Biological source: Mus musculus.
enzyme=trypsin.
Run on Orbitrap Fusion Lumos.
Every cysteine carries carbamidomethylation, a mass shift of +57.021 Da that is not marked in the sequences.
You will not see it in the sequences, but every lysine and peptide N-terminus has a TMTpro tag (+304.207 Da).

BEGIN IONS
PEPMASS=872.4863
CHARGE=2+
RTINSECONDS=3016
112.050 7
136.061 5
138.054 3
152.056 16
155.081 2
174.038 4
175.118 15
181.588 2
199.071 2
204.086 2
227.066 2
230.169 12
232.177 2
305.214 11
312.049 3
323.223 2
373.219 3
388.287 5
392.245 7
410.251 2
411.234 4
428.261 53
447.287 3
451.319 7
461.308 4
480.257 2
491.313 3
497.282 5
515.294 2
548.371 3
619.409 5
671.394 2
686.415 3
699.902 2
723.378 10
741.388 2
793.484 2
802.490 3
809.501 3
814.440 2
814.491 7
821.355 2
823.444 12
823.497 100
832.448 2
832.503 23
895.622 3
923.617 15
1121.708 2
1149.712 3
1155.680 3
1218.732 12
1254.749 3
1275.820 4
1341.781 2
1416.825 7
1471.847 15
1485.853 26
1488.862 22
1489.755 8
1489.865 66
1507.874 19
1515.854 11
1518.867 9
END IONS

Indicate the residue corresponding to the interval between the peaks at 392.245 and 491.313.
Observed difference: 99.068. Matching residue: valine (V). Residue mass: 99.068.

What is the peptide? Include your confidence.
1) SVKPES(ph)PGVR	99%

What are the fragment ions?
{"175.118": "y1", "428.261": "y4", "821.355": "y7", "392.245": "b1", "491.313": "b2", "923.617": "b3", "1149.712": "b5", "410.251": "y4-18", "411.234": "y4-17", "497.282": "y5-98", "723.378": "y7-98", "1155.680": "y8-98", "1254.749": "y9-98", "1218.732": "b6-98", "895.622": "a3", "1121.708": "a5", "823.497": "prec-98^2", "305.214": "whole tag"}

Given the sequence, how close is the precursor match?
The error is +0.2 ppm, given a calculated m/z of 872.4861.

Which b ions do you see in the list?
b1, b2, b3 and b5.